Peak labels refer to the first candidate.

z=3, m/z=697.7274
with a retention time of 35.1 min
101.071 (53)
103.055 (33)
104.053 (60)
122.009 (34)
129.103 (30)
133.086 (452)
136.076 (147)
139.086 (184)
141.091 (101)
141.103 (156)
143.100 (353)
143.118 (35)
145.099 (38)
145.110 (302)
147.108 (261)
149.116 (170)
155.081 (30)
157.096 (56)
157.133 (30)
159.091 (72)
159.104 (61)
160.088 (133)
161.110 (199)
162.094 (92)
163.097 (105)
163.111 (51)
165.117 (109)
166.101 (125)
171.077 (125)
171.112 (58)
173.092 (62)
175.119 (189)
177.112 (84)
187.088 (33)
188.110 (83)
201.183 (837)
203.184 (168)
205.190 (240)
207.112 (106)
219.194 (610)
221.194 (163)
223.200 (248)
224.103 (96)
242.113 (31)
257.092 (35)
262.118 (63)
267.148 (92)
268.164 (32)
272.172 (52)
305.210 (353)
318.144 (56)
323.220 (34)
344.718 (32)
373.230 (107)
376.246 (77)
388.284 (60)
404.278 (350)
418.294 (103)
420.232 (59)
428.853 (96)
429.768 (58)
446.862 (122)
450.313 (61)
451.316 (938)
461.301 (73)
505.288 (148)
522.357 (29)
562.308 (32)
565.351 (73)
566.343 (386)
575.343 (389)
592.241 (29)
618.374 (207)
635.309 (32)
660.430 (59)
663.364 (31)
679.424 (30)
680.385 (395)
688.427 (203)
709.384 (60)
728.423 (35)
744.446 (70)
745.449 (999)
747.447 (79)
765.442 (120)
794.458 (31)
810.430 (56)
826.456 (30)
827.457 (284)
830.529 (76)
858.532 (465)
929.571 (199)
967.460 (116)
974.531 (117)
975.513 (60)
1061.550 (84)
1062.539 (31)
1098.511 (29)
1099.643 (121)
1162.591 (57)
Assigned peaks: y1 (451.316) | y2 (566.343) | y3 (680.385) | y4 (827.457) | y6 (1061.550) | y7 (1162.591) | b1 (404.278) | b2 (461.301) | b3 (575.343) | b4 (688.427) | b5 (745.449) | b6 (858.532) | b7 (929.571) | y3-NH3 (663.364) | y4-NH3 (810.430) | b5-NH3 (728.423) | b9-H2O (1099.643) | a4 (660.430) | whole tag (305.210)
Rank 1: [iTRAQ8plex]-VGNLGLATSFFNDK[iTRAQ8plex] (confident, 99%)
Elemental formula: C81[13C]14H151N23[15N]2O27; Monoisotopic mass: 2090.1622 Da; Mass error: -0.9 ppm; Matched intensity: 37%; Bond coverage: 12 of 13; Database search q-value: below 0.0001; Precursor neutral mass: 2090.160 Da

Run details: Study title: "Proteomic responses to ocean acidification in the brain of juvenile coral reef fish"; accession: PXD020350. The sample was sourced from Acanthochromis polyacanthus. The sample: material: whole brain; time: juvenile, 5 weeks old; extract: protein, tryptic peptides, SCX fractionated; mixed channels: control and elevated CO2 (short-term, long-term, inter-generational) for sensitive and tolerant parental phenotypes. Cleaved with trypsin. Measured on Q Exactive HF.